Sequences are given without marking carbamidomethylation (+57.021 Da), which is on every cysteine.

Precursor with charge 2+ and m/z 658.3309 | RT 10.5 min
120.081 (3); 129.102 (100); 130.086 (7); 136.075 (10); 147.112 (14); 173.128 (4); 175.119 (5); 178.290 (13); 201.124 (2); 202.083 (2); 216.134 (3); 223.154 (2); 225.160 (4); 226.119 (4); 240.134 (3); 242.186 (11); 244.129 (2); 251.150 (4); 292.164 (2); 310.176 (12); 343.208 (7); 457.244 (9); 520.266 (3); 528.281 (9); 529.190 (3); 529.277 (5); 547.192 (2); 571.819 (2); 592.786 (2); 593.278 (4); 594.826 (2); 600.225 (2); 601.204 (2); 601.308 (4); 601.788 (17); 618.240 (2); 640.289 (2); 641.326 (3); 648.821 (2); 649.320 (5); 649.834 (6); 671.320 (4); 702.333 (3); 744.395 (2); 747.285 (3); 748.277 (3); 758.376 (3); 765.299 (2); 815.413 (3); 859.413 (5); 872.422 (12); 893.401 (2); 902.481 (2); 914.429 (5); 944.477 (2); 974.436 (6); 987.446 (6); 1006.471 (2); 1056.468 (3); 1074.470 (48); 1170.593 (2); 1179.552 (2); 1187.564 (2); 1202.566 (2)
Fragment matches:
147.11  y1
310.18  y2
457.24  y3
528.28  y4
758.38  y6
872.42  y7
987.45  y8
1074.47  y9
1202.57  y10
601.79  y10(2+)
242.19  b2
859.41  b8
129.10  y1-H2O
130.09  y1-NH3
292.16  y2-H2O
1056.47  y9-H2O
592.79  y10-H2O(2+)
593.28  y10-NH3(2+)
225.16  b2-NH3
641.33  b6-H2O
649.32  precursor-H2O(2+)
216.13  int(KS)
120.08  F immonium
136.08  Y immonium
Proposed peptide: LKSDNTEAFYK - 99%
Modifications: none
Chemical formula: C59H90N14O20
Intensity explained: 69%
Bonds covered: 9 of 10
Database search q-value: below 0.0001
Source protein: DnaJ homolog subfamily C member 3 (Dnajc3, Q91YW3)
Protein positions: 217-227
Neutral mass: 1314.647 Da

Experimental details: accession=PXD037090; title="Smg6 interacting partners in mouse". The sample was taken from Mus musculus. Conditions of this sample: material: chromatoid body from testis; genotype: Smg6 germ-cell conditional knockout (Ngn3-Cre); extract: DDX4 immunoprecipitation (chromatoid body isolation). Proteolysis: trypsin. These are HCD spectra acquired on LTQ Orbitrap Elite.